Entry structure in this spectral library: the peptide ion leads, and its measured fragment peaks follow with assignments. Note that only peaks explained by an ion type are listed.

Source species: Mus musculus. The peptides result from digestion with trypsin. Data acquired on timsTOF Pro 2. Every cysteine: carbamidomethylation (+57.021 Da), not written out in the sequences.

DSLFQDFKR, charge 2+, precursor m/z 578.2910
233.162 45 int(LF-CO)
261.159 25 int(LF)
286.183 34 y2-NH3
298.138 217 b3-H2O
316.148 113 b3
412.211 30 y6-NH3^2
420.717 96 y6^2
433.250 51 y3-NH3
450.279 244 y3
477.267 22 y7^2
520.782 35 y8^2
548.279 52 y4-NH3
565.305 382 y4
591.267 24 b5
675.357 61 y5-H2O
676.342 251 y5-NH3
693.367 655 y5
823.402 138 y6-NH3
840.436 999 y6
953.521 195 y7
Assignment confidence: near certain